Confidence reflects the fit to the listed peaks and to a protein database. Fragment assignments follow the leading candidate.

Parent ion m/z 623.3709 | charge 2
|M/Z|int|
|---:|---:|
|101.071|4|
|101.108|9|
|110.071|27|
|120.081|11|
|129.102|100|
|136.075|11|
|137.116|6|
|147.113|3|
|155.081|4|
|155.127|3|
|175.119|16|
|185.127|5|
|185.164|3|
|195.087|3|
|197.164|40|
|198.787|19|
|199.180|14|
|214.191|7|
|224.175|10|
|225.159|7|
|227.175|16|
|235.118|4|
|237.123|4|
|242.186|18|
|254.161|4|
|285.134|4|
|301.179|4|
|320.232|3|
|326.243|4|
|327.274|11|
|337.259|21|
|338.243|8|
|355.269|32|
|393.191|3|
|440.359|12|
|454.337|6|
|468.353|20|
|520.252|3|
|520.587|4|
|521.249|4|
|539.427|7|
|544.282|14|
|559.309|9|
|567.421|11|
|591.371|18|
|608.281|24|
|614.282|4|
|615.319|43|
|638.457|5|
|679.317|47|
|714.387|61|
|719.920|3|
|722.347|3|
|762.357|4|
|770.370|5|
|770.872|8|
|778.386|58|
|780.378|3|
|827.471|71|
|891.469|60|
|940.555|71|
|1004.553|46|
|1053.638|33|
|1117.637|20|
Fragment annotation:
175.119 → y1
393.191 → y3
521.249 → y4
608.281 → y5
679.317 → y6
778.386 → y7
891.469 → y8
1004.553 → y9
1117.637 → y10
242.186 → b2
355.269 → b3
468.353 → b4
567.421 → b5
638.457 → b6
544.282 → y5-CH4SO
615.319 → y6-CH4SO
714.387 → y7-CH4SO
827.471 → y8-CH4SO
940.555 → y9-CH4SO
1053.638 → y10-CH4SO
224.175 → b2-H2O
225.159 → b2-NH3
337.259 → b3-H2O
338.243 → b3-NH3
101.108 → a1
214.191 → a2
327.274 → a3
440.359 → a4
539.427 → a5
591.371 → precursor-CH4SO^2
326.243 → internal IIV
101.071 → imm. Q
Peptide call: KLIIVASQAM(+15.99)R
Chance of being right: 99%
PTMs: oxidation on M10; Monoisotopic mass: 1244.7275 Da; Matched intensity: 69%; Cleavages seen: 9 of 10; Protein: General transcription factor 3C polypeptide 1 (GTF3C1, Q12789); Residues: 148-158; Species: Homo sapiens; Measured neutral mass: 1244.727 Da; Order taken from the database: A9-M10

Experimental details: Material from Homo sapiens was analysed. enzyme=trypsin. MS/MS fragmentation: HCD.